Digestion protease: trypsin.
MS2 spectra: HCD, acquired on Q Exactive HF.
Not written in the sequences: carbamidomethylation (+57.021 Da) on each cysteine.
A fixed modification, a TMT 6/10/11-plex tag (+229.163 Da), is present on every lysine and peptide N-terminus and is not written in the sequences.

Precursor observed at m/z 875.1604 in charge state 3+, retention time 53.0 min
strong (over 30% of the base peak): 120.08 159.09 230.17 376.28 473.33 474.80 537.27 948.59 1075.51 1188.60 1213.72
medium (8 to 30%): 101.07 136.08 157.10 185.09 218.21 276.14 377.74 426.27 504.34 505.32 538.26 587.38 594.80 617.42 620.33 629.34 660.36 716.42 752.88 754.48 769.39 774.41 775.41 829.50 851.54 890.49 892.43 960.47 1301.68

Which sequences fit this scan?
AMIDNWDILFQVPPHIQK
Estimated confidence: 99%
Other candidates: n/a

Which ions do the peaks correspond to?
101.07 imm(Q)
120.08 imm(F)
159.09 imm(W)
230.17 intact tag
276.14 internal FQ
376.28 y1
377.74 y4++
426.27 y5++
474.80 y6++
504.34 y2
617.42 y3
660.36 b4
754.48 y4
774.41 b5
851.54 y5
948.59 y6
960.47 b6
1075.51 b7
1188.60 b8
1301.68 b9

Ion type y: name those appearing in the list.
y1, y2, y3, y4, y5 and y6.